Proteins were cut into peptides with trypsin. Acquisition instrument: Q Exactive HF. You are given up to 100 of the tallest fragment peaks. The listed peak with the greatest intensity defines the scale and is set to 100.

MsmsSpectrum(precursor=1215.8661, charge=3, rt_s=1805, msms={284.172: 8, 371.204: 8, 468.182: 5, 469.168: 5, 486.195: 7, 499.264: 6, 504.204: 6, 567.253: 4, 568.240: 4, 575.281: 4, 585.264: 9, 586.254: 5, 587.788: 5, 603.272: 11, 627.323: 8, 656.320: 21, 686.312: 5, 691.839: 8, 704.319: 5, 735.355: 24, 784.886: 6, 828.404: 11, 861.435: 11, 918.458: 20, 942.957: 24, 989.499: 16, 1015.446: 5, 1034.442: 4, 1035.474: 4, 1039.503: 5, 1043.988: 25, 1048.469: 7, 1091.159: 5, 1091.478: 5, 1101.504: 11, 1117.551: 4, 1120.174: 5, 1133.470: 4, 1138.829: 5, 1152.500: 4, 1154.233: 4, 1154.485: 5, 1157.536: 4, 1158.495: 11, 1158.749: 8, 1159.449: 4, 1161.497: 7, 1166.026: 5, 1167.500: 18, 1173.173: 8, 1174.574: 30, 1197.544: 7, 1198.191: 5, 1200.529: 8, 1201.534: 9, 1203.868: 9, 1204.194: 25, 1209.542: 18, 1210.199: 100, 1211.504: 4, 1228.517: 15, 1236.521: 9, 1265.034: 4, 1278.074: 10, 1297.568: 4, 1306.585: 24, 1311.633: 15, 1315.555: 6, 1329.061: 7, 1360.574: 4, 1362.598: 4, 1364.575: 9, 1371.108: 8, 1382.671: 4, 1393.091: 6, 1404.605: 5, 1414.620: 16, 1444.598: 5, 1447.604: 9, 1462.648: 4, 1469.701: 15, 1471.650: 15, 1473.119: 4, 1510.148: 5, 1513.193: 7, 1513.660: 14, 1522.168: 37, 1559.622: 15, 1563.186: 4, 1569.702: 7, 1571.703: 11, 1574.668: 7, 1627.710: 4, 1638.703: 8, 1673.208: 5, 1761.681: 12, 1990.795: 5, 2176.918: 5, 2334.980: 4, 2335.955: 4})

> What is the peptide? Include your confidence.
GSSGSQVTNSEGHSEDSDTQSVSAHGQAGPHQQSHK [0.99]

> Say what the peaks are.
284.172 (y2+), 371.204 (y3+), 499.264 (y4+), 627.323 (y5+), 861.435 (y7+), 918.458 (y8+), 989.499 (y9+), 1117.551 (y10+), 1174.574 (y11+), 587.788 (y11++), 1311.633 (y12+), 656.320 (y12++), 1382.671 (y13+), 691.839 (y13++), 1469.701 (y14+), 735.355 (y14++), 784.886 (y15++), 828.404 (y16++), 942.957 (y18++), 1043.988 (y20++), 1101.504 (y21++), 1166.026 (y22++), 1209.542 (y23++), 1278.074 (y24++), 1306.585 (y25++), 1371.108 (y26++), 1414.620 (y27++), 1471.650 (y28++), 1522.168 (y29++), 1571.703 (y30++), 504.204 (b6+), 603.272 (b7+), 704.319 (b8+), 1034.442 (b11+), 1091.478 (b12+), 1228.517 (b13+), 1315.555 (b14+), 1444.598 (b15+), 1559.622 (b16+), 1761.681 (b18+), 1990.795 (b20+), 2176.918 (b22+), 2334.980 (b24+), 1236.521 (b25++), 1265.034 (b26++), 1329.061 (b27++), 1364.575 (b28++), 1393.091 (b29++), 1510.148 (b31++), 1157.536 (y11-NH3+), 1035.474 (y20-NH3++), 1200.529 (y23-H2O++), 1297.568 (y25-H2O++), 1362.598 (y26-NH3++), 1462.648 (y28-H2O++), 1513.660 (y29-NH3++), 1563.186 (y30-NH3++), 486.195 (b6-H2O+), 585.264 (b7-H2O+), 586.254 (b7-NH3+), 686.312 (b8-H2O+), 1211.504 (b13-NH3+), 1673.208 (b34-NH3++), 575.281 (a7+), 1210.199 (precursor-NH3+++), 469.168 (internal HSED)

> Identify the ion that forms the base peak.
Peak m/z 1210.199 -> precursor-NH3+++: the whole peptide after loss of ammonia.

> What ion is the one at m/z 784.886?
The ion observed at m/z 784.886 is y15++. It represents the last 15 residues (VSAHGQAGPHQQSHK), charge 2+.